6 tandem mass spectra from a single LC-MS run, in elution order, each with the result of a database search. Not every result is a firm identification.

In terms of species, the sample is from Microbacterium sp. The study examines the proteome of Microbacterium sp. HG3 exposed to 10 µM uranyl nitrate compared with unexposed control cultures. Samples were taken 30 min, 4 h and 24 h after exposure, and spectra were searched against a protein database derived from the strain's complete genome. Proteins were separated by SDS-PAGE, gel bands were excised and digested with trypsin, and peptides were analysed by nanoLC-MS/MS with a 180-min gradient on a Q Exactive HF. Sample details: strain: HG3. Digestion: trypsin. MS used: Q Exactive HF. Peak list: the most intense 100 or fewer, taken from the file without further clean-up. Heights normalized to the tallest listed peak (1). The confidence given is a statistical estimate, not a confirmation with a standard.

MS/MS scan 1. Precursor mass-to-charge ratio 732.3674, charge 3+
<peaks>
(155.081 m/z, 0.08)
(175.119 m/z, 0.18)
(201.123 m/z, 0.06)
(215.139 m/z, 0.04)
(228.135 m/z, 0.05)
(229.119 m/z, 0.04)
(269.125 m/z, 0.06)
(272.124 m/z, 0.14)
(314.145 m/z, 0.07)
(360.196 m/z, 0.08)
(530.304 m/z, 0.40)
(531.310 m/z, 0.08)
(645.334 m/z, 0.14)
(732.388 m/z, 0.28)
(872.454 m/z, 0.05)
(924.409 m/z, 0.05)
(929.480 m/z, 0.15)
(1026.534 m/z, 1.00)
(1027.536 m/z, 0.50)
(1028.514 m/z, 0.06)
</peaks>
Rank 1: VEDNGIGGAQVQPGGGLDGIANR at M+1 (75%); else VEDN[+0.9840]GIGGAQVQPGGGLDGIANR (10%)
Annotation, taking the likeliest candidate: 155.081 int. PG, 175.119 y1, 201.123 a2, 228.135 int. QV, 229.119 b2, 269.125 int. PGGG, 314.145 int. GGAQ, 360.196 y3, 530.304 y5, 531.310 y5 13C, 645.334 y6, 872.454 y9, 924.409 b10-NH3, 929.480 y10, 1026.534 y11, 1027.536 y11 13C

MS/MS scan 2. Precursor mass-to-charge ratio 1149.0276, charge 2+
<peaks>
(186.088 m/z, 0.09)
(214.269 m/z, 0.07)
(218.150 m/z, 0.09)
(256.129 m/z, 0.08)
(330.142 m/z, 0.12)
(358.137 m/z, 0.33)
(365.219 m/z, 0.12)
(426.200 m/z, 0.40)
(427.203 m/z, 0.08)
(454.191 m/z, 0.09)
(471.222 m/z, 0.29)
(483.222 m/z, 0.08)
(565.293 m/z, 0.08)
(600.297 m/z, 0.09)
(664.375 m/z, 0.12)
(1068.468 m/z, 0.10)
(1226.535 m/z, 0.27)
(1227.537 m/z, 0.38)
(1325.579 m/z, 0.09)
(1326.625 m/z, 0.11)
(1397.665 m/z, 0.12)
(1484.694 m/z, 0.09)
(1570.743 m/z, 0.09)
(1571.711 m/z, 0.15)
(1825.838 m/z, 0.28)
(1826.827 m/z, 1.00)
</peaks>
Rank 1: IGDNAPGTSSAVSAEC[+57.0215]DVAEFAK at M+1 (90%)
PTMs: carbamidomethylation on C16; Elemental formula: C95H150N26O38S; Share of listed intensity explained: 69%; Stretches of unproven order: I1-A5, P6-A11, S13-A14, E15-D17, A19-E20, A22-K23
Annotation: 218.150 y2, 256.129 int. PGT, 358.137 int. GDNA, 365.219 y3, 454.191 b5-NH3, 471.222 b5, 565.293 y5, 664.375 y6, 1068.468 y9, 1226.535 y11, 1227.537 y11 13C, 1325.579 y12, 1825.838 y18, 1826.827 y18 13C

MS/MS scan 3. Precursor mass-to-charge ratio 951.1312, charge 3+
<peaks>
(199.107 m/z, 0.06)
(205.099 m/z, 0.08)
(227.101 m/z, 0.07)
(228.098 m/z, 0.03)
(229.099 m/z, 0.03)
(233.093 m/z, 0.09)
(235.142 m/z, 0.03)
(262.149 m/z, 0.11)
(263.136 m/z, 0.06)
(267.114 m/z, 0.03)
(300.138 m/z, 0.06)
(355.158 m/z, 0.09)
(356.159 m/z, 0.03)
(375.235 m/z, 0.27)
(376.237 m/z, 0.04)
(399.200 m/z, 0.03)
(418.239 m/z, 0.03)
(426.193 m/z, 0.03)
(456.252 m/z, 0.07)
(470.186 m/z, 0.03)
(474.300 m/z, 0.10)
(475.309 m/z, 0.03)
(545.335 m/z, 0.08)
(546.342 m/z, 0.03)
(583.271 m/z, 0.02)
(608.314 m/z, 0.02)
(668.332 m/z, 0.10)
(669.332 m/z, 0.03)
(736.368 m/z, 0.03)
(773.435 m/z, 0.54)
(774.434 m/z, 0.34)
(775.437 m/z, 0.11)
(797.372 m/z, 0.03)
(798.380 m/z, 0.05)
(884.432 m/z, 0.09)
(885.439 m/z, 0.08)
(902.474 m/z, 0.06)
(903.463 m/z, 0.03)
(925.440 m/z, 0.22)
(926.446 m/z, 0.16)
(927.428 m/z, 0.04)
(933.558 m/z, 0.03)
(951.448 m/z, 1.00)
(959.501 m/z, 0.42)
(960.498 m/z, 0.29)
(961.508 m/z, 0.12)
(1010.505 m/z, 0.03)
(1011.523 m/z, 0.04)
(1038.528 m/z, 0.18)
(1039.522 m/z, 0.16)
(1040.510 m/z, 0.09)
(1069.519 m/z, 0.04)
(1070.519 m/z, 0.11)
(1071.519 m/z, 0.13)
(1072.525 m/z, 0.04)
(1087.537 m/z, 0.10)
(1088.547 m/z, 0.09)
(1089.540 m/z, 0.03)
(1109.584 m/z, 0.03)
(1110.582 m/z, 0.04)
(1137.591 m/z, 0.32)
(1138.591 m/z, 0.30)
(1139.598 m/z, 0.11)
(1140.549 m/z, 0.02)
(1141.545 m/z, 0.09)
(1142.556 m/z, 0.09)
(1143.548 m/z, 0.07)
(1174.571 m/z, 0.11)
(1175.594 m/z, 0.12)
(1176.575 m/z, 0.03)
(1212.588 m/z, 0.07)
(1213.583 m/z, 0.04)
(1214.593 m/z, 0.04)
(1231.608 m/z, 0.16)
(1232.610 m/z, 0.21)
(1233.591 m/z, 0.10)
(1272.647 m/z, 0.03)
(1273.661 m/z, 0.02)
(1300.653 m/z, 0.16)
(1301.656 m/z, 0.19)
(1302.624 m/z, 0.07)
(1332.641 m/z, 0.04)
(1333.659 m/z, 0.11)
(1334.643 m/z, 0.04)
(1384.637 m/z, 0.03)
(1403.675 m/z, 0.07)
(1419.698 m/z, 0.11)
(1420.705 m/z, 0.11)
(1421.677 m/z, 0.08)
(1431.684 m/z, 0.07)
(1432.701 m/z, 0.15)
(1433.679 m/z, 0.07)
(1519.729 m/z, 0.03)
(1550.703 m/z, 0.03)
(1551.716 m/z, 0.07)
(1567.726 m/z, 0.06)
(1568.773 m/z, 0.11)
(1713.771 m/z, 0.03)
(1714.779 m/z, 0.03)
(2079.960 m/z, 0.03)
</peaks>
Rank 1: ARDLPDEQIVYMSTGSQGEPMAVLSR at M+1 (99%)
PTMs: none; Elemental formula: C120H196N34O42S2; Share of listed intensity explained: 66%; Stretches of unproven order: A1-L4, P5-D6, P20-M21, S25-R26
Annotation: 199.107 int. EP-CO, 227.101 int. EP, 229.099 int. PM, 235.142 int. VY-CO, 262.149 y2, 263.136 int. VY, 300.138 int. PMA, 375.235 y3, 376.237 y3 13C, 399.200 b7++, 456.252 b4, 470.186 int. PDEQ, 474.300 y4, 545.335 y5, 546.342 y5 13C, 583.271 int. PDEQI, 668.332 b6, 669.332 b6 13C, 773.435 y7, 774.434 y7 13C, 775.437 y7 13C2, 797.372 b7, 798.380 b7 13C, 902.474 y8, 925.440 b8, 926.446 b8 13C, 959.501 y9, 960.498 y9 13C, 961.508 y9 13C2, 1038.528 b9, 1039.522 b9 13C, 1069.519 y10-H2O, 1070.519 y10-NH3, 1071.519 y10-NH3 13C, 1072.525 y10-NH3 13C2, 1087.537 y10, 1088.547 y10 13C, 1109.584 a10, 1110.582 a10 13C, 1137.591 b10, 1138.591 b10 13C, 1139.598 b10 13C2, 1140.549 y21-H2O++, 1174.571 y11, 1231.608 y12, 1232.610 y12 13C, 1272.647 a11, 1273.661 a11 13C, 1300.653 b11, 1301.656 b11 13C, 1332.641 y13, 1419.698 y14, 1420.705 y14 13C, 1431.684 b12, 1550.703 y15, 1551.716 y15 13C, 1713.771 y16, 1714.779 y16 13C

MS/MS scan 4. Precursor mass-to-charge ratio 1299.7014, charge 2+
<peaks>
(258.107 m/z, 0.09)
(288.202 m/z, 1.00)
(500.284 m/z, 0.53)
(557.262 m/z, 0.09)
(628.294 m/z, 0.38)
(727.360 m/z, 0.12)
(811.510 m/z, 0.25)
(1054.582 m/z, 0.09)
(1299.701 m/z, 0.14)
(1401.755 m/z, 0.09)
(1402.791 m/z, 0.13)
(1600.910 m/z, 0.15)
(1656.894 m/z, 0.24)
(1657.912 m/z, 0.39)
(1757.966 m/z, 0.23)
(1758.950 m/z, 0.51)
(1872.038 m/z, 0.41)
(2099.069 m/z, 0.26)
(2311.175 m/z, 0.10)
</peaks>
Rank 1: DLEQAAVITGPTPLHGADIVVPDLR at M+1 (90%)
PTMs: none; Elemental formula: C115H189N31O37; Share of listed intensity explained: 58%; Stretches of unproven order: D1-A5, G10-H15, G16-D18, I19-V21, P22-D23, L24-R25
Annotation: 258.107 int. EQ, 288.202 y2, 500.284 y4, 557.262 b5, 628.294 b6, 727.360 b7, 811.510 y7, 1054.582 y10, 1656.894 y16, 1757.966 y17

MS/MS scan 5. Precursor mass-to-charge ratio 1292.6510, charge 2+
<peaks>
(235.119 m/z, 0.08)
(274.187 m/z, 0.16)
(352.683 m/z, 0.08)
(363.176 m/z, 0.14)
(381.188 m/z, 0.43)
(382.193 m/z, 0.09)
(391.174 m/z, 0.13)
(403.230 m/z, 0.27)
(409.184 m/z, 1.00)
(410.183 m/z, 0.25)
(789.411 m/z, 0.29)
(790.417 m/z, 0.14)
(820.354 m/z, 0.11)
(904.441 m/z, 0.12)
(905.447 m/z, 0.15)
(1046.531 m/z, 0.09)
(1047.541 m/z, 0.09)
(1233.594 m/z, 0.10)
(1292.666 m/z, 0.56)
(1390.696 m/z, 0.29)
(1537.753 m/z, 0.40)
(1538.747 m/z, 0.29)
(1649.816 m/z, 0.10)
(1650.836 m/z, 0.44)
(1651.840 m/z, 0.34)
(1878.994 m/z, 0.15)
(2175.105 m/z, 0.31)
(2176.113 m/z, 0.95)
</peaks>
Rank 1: EAAHPEANIIFGTVIDDTLGDEVR at M+2 (90%)
PTMs: none; Elemental formula: C112H176N30O40; Share of listed intensity explained: 45%; Stretches of unproven order: E1-H4, P5-N8, F11-D16, T18-D21, V23-R24
Annotation: 235.119 int. HP, 274.187 y2, 381.188 a4, 382.193 a4 13C, 391.174 b4-H2O, 403.230 y3, 409.184 b4, 789.411 y7, 790.417 y7 13C, 820.354 b8, 904.441 y8, 905.447 y8 13C, 1046.531 b10, 1047.541 b10 13C, 1233.594 b12-NH3, 1649.816 y15

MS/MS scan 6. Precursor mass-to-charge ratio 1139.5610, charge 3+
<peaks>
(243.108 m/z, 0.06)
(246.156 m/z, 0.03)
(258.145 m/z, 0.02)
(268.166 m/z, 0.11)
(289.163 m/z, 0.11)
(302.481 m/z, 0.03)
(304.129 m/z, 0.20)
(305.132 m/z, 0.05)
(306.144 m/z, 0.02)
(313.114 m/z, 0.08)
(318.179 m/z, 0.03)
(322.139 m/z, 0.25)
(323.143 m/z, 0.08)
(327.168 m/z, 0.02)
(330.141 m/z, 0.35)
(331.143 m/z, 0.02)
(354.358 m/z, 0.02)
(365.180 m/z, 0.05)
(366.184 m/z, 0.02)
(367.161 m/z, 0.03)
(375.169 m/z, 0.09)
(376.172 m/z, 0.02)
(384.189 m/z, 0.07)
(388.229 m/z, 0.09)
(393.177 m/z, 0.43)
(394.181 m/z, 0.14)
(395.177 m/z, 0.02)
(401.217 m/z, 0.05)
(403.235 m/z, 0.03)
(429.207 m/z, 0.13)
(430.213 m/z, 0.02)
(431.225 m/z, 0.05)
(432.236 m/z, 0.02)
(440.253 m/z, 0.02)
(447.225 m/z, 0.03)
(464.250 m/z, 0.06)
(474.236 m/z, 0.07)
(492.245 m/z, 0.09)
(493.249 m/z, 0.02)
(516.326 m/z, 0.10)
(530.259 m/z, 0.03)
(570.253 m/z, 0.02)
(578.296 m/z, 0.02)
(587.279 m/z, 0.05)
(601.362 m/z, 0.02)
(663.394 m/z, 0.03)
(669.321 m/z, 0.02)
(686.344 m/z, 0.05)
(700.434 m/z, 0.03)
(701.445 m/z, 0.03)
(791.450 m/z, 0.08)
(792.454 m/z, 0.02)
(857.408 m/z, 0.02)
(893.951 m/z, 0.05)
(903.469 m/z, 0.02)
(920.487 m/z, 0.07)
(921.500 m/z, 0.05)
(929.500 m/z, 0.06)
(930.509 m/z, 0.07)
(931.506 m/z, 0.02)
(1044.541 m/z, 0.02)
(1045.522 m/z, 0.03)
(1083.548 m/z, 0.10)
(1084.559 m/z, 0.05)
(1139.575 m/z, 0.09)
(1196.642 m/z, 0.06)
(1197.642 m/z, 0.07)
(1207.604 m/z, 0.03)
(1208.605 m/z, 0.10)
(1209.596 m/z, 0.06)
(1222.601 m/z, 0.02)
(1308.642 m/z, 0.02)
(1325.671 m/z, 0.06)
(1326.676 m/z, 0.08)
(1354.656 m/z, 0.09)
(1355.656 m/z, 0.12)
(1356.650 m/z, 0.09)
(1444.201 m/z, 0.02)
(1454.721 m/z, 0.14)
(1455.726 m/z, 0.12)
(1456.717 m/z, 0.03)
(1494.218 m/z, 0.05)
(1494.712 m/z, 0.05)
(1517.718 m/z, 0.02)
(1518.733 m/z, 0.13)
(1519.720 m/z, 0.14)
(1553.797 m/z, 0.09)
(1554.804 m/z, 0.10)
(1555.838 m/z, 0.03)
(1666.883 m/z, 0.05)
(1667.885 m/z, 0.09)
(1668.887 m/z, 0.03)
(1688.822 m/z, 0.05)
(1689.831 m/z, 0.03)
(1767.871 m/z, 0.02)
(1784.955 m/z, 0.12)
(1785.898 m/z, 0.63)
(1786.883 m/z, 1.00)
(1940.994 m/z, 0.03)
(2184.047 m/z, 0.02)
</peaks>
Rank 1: SNQVTGVNGDGGFGAN[+0.9840]SWLVEELYEQFKVNR at M+1 (80%); else SNQVTGVNGDGGFGANSWLVEELYEQFKVNR at M+2 (10%); else other (10%)
Annotation, taking the likeliest candidate: 258.145 int. VTG, 289.163 y2, 313.114 b3-NH3, 330.141 b3, 331.143 b3 13C, 388.229 y3, 401.217 a4, 429.207 b4, 430.213 b4 13C, 516.326 y4, 530.259 b5, 570.253 b6-NH3, 587.279 b6, 663.394 y5, 669.321 b7-NH3, 686.344 b7, 791.450 y6, 792.454 y6 13C, 857.408 b9, 903.469 y7-NH3, 920.487 y7, 1083.548 y8, 1084.559 y8 13C, 1196.642 y9, 1197.642 y9 13C, 1222.601 y21++, 1308.642 y23++, 1325.671 y10, 1326.676 y10 13C, 1454.721 y11, 1455.726 y11 13C, 1456.717 y11 13C2, 1494.218 y27++, 1494.712 y27++ 13C, 1553.797 y12, 1554.804 y12 13C, 1666.883 y13, 1667.885 y13 13C, 1668.887 y13 13C2